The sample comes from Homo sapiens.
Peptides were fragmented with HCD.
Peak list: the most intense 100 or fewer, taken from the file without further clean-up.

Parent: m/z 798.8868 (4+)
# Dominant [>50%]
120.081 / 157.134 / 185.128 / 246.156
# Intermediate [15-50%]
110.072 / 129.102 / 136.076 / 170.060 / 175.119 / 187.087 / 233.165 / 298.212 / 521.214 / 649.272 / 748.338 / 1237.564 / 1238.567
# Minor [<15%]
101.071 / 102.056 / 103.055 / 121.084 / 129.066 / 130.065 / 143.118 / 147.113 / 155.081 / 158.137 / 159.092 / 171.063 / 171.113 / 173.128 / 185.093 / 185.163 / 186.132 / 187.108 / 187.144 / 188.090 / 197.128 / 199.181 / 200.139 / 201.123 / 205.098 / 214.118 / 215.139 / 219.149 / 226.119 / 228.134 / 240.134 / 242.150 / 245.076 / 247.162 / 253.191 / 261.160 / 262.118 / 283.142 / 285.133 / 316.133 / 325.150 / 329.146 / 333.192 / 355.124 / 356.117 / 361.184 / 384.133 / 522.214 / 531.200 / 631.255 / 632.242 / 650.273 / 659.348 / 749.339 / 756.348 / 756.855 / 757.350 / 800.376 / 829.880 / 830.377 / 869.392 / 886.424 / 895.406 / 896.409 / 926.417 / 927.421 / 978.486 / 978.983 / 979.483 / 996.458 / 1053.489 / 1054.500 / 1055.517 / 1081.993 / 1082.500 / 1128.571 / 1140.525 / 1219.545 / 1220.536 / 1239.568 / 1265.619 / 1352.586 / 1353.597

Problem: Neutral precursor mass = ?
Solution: With 1.00728 as the proton mass, (m/z − 1.00728) × 4 = 3191.518 Da.

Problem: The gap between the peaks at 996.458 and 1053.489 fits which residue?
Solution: The gap equals 57.031 and corresponds to glycine (G), which has a residue mass of 57.021.

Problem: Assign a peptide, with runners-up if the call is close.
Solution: ALLFGGVDEKGPQLFHMDPSGTFVQC[+57.0215]DAR
Estimated probability: 0.99
Not ruled out: none

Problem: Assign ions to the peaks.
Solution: imm Q at 101.07, imm E at 102.06, imm H at 110.07, imm F at 120.08, imm F+i at 121.08, internal GP at 155.08, a2 at 157.13, a2+i at 158.14, y1 at 175.12, internal PS at 185.09, b2 at 185.13, b2+i at 186.13, internal VQ-CO at 200.14, internal FG at 205.10, internal GGV at 214.12, internal PQ at 226.12, internal VQ at 228.13, internal LF-CO at 233.17, internal QL at 242.15, internal DE at 245.08, y2 at 246.16, internal LF at 261.16, internal FGG at 262.12, internal GPQ at 283.14, internal FH at 285.13, b3 at 298.21, y5-H2O²⁺ at 316.13, internal GGVD at 329.15, y3 at 361.18, internal HMD at 384.13, y4 at 521.21, y4+i at 522.21, internal FHMD at 531.20, y5-H2O at 631.26, y5-NH3 at 632.24, y5 at 649.27, y5+i at 650.27, y6 at 748.34, y6+i at 749.34, y7 at 895.41, y7+i at 896.41, b18²⁺ at 978.49, b18²⁺+i at 978.98, b18²⁺+2i at 979.48, y8 at 996.46, y9 at 1053.49, y9+i at 1054.50, y19²⁺ at 1081.99, y19²⁺+i at 1082.50, y11-H2O at 1219.55, y11 at 1237.56, y11+i at 1238.57, y11+2i at 1239.57, y12 at 1352.59, y12+i at 1353.60

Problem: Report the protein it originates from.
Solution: Proteasome subunit alpha type-5 (PSMA5, P28066), residues 140 to 168.

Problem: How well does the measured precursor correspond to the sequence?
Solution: Calculation gives m/z 798.8865, hence an error of +0.4 ppm.

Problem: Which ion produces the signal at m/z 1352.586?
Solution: m/z 1352.586 is y12: the last 12 residues (DPSGTFVQCDAR), charge 1+.

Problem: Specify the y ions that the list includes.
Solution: y1, y2, y3, y4, y5, y6, y7, y8, y9, y11, y12 and y19.